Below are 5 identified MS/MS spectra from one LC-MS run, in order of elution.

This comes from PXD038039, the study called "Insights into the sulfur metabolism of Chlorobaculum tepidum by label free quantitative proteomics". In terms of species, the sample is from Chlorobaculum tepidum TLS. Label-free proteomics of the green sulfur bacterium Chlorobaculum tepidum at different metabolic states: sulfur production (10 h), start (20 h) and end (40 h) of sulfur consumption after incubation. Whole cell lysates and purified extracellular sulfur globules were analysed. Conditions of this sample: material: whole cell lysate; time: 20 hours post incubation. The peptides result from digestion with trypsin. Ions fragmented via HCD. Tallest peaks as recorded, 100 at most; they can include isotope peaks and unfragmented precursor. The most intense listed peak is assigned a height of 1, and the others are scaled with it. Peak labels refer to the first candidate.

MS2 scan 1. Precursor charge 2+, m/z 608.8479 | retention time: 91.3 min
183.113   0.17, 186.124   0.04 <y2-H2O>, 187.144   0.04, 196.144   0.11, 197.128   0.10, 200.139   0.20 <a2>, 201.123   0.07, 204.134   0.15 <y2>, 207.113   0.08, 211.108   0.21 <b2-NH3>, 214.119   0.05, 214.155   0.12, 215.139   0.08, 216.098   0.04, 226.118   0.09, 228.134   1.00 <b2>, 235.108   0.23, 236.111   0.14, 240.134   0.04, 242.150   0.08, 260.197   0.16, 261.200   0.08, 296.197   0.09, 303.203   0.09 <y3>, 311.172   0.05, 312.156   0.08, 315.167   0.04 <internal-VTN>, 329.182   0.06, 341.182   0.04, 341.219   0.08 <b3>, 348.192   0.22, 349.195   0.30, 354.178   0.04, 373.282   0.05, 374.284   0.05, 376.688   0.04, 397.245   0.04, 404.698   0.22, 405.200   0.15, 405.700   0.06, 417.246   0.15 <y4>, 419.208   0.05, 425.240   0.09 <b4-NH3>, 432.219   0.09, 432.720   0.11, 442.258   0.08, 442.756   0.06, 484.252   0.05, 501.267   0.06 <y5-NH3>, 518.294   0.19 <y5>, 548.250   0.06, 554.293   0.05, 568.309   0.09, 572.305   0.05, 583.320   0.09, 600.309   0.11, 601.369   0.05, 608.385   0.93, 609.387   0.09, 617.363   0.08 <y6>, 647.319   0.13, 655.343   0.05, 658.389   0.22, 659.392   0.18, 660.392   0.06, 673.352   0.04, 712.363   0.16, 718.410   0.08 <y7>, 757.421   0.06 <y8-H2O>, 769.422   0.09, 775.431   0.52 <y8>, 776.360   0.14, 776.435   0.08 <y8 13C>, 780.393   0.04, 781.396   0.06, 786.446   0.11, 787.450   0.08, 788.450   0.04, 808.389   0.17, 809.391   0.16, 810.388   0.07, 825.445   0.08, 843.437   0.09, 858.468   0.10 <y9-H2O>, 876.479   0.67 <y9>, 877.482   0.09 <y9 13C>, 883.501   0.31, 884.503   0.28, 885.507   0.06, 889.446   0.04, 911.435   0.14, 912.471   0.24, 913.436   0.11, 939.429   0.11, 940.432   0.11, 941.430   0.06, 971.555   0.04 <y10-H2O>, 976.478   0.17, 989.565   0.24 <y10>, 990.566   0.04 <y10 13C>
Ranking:
  LNITGTVTNVGK: 99%
Modified residues: none | Cleavages seen: 9 of 11 | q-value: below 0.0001 | From protein: CARDB domain-containing protein (CT0686, Q8KEK2) | Organism: Chlorobaculum tepidum | Residues whose order the peaks leave open: L1-N2, G11-K12
Probable second peptide in the scan: QLSLEVEM(+15.99)PR (2+, m/z 609.31): 242.150 b2 | 329.182 b3 | 419.208 y3 | 548.250 y4 | 647.319 y5 | 776.360 y6 | 889.446 y7 | 976.478 y8

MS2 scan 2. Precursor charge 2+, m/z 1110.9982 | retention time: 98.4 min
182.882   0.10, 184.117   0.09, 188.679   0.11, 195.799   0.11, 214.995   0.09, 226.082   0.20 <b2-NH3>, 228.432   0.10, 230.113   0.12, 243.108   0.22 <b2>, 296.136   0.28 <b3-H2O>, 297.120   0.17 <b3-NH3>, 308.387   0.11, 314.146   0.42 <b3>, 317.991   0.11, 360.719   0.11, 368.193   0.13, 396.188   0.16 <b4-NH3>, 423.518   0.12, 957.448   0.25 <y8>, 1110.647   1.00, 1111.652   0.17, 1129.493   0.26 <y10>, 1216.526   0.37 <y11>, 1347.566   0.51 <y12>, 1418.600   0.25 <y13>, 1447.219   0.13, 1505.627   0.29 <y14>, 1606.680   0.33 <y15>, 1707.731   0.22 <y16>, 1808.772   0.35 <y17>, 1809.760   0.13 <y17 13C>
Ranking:
  QNAVTTTSAMSGDFMTSQSTR: 99%
Modified residues: none | Cleavages seen: 11 of 20 | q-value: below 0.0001 | From protein: GTP cyclohydrolase 1 (folE, Q8KEA8) | Organism: Chlorobaculum tepidum | Residues whose order the peaks leave open: Q1-N2, G12-D13, F14-R21

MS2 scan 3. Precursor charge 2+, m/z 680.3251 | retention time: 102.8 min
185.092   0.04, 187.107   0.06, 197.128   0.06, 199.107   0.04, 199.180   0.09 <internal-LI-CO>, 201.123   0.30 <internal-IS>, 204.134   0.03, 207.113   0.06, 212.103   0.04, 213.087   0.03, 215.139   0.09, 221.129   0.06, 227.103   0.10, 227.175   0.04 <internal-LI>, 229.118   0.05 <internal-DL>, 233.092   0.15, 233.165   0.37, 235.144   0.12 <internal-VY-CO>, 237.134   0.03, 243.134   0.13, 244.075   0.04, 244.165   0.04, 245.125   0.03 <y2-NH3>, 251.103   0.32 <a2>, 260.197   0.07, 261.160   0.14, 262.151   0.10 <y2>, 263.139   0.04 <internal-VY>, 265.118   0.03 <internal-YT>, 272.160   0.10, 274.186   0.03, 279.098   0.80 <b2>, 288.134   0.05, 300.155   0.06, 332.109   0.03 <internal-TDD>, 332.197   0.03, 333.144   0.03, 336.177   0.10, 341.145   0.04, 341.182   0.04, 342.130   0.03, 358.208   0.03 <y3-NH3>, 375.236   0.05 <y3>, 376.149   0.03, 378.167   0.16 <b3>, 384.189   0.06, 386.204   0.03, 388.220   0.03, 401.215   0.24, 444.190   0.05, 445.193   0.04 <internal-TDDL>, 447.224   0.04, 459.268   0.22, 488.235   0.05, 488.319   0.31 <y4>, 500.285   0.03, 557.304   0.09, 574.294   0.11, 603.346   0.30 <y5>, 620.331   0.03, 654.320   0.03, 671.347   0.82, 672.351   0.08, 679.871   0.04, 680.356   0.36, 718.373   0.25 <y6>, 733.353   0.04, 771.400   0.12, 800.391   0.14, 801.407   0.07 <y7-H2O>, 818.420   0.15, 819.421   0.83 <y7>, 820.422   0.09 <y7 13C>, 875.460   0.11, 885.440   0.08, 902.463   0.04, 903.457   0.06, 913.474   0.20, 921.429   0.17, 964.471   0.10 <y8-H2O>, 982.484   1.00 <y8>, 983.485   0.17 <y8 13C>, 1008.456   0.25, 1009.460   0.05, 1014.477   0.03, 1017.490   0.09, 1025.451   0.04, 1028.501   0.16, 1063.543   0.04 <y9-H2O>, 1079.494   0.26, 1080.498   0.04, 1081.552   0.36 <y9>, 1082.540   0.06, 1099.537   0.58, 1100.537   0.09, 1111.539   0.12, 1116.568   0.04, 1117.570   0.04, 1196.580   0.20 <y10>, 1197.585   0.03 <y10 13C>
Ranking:
  YDVYTDDLISR: 99%
Modified residues: none | Cleavages seen: 9 of 10 | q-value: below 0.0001 | From protein: Ferric siderophore receptor, putative, TonB receptor family (CT1953, Q8KB41) | Organism: Chlorobaculum tepidum | Residues whose order the peaks leave open: S10-R11
Probable second peptide in the scan: FIADLENGVPER (2+, m/z 680.35): 261.160 b2 | 332.197 b3 | 401.215 y3 | 447.224 b4 | 500.285 y4 | 557.304 y5 | 671.347 y6 | 800.391 y7 | 913.474 y8 | 1028.501 y9 | 1099.537 y10

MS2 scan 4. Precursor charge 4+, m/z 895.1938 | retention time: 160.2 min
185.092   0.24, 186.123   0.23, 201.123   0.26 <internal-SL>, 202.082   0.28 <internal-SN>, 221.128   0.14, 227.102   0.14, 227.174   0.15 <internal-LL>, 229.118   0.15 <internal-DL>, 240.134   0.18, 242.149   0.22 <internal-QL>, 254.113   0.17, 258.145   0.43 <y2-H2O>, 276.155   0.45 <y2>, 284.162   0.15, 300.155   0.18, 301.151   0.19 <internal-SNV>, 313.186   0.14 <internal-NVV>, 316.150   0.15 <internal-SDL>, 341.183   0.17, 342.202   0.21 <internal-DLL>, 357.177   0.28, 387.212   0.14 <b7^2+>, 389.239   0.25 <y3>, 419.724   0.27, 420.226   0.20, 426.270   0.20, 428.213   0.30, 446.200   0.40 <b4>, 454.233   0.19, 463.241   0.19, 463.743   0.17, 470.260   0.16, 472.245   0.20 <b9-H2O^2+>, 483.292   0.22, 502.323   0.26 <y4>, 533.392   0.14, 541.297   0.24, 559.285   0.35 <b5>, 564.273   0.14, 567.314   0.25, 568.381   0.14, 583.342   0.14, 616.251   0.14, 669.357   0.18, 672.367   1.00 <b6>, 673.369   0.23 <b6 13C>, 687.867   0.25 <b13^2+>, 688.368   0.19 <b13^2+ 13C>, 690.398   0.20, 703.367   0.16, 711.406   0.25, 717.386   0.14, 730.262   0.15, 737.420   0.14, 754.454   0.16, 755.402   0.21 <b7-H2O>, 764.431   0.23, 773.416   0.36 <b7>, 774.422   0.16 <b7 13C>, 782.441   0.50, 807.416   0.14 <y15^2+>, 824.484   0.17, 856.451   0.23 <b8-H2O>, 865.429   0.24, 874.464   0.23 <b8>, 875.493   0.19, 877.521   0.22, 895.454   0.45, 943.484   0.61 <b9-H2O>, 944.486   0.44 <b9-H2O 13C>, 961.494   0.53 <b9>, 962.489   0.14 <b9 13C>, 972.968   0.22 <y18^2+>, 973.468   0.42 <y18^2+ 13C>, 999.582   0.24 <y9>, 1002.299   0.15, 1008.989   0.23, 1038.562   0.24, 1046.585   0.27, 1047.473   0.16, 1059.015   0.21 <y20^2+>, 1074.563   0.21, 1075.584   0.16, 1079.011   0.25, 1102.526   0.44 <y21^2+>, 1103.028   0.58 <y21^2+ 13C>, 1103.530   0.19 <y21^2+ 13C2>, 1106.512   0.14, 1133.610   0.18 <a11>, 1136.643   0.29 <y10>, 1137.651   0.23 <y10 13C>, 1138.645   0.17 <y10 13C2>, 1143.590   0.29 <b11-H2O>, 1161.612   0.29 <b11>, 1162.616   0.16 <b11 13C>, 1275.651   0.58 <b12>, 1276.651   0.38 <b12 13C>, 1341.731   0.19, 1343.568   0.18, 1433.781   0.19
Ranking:
  SRSDLLTTSLSNVSTATDDGSEGFHGNVVQLLEK: 99%
Modified residues: none | Cleavages seen: 17 of 33 | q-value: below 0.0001 | From protein: Dihydroorotate dehydrogenase, electron transfer subunit (pyrDII, Q8KB48) | Organism: Chlorobaculum tepidum | Residues whose order the peaks leave open: S1-D4, L10-S11, T15-A16, T17-D19, G20-F24, G26-Q30, E33-K34

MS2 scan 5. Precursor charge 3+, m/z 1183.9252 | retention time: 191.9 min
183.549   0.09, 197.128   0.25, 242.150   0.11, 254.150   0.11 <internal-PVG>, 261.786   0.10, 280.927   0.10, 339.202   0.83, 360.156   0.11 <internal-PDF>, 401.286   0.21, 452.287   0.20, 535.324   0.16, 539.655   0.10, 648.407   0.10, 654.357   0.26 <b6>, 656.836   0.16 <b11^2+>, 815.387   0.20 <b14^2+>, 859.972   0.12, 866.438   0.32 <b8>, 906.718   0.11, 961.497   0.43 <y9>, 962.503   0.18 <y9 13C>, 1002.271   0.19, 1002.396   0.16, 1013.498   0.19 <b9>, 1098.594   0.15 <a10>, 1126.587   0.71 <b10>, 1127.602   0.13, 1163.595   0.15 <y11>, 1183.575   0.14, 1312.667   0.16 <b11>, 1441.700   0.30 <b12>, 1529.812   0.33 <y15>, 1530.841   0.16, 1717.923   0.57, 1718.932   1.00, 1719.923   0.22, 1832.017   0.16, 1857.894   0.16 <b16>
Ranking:
  DRPATLPDFLWEMGVEYPVGLTTPELEAAFGK: 90%
Modified residues: none | Cleavages seen: 11 of 31 | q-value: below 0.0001 | From protein: Thiol:disulfide interchange protein, thioredoxin family (CT1023, Q8KDM3) | Organism: Chlorobaculum tepidum | Residues whose order the peaks leave open: D1-L6, P7-D8, M13-G14, V15-E16, P18-L21, P24-K32